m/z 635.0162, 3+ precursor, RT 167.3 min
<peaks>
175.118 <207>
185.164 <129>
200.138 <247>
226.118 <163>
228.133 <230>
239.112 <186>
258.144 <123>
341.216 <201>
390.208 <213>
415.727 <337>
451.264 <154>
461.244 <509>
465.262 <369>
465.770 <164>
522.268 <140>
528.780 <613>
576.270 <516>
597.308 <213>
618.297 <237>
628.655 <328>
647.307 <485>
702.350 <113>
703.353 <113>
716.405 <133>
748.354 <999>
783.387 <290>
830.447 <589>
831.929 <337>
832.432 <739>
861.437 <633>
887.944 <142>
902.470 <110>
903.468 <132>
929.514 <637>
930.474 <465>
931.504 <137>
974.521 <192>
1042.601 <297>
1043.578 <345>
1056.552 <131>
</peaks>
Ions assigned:
m/z 748.354: y8
m/z 929.514: b9
m/z 861.437: y9
m/z 528.780: y11-NH3++
m/z 830.447: b8
m/z 576.270: y6
m/z 461.244: y5
m/z 647.307: y7
m/z 465.262: b9++
m/z 415.727: b8++
m/z 1042.601: b10
m/z 390.208: y4
m/z 175.118: y1
m/z 974.521: y10
m/z 239.112: internal TH
m/z 716.405: b7
Peptide call: PTHPVLANVLLTADAGTGR
Probability correct: 99%
Chemical formula: C83H139N25O26 | Mass error: -2.9 ppm | Bonds covered: 10 of 18 | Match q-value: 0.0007 | Measured neutral mass: 1902.027 Da | Order taken from the database: P1-A7, G16-G18

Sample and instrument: The peptides come from proteins digested with trypsin. Spectra were recorded on Q Exactive using HCD fragmentation.